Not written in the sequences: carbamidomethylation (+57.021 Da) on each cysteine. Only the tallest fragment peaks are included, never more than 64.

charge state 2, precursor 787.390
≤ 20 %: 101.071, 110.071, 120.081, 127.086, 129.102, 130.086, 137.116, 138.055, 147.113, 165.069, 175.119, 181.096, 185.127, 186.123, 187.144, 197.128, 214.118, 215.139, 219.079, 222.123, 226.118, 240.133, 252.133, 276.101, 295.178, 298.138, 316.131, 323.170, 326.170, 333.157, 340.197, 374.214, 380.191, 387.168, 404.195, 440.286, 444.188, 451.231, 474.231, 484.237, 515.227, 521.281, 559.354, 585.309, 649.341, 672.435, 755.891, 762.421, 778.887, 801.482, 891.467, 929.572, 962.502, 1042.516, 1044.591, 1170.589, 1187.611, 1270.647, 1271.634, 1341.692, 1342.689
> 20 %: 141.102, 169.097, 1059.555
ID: APAM(ox)QPAEIQFAQR, 0.99
Modified residues: oxidation on M4
Calculated monoisotopic mass: 1572.7719 Da
Matched intensity: 67%
Cleavages seen: 11 of 13
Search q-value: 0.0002
Residues the ladder does not order: A1-P2, A12-Q13
Peak labels:
y(9): 1059.555
b(2): 169.097
a(2): 141.102
b(3): 240.133
int PAM(ox): 316.131
y(1): 175.119
y(10): 1187.611
b(4): 387.168
y(6): 762.421
int PAM(ox)Q: 444.188
b(4)-64: 323.170
y(5): 649.341
b(5): 515.227
y(10)-17: 1170.589
y(12)-64 isotope: 1342.689
y(7): 891.467
y(8): 962.502
y(4): 521.281
y(12)-64: 1341.692
b(3)-18: 222.123
int M(ox)Q: 276.101
Q immonium: 101.071
y(11)-64: 1270.647
y(3): 374.214
b(5)-64: 451.231
int AM(ox): 219.079
y(10)-18^2: 585.309
int PAE: 298.138
F immonium: 120.081
int QP: 226.118

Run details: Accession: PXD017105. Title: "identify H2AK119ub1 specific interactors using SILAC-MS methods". Derived from Homo sapiens. Sample details: strain: HEK293T; material: nuclear extract pull-down; extract: mononucleosome pull-down, in-gel digest; bait: H2AK119ub1 mononucleosome and unmodified H2A mononucleosome mixed. Digestion was done with trypsin. The spectra come from Q Exactive, and fragmentation was by HCD.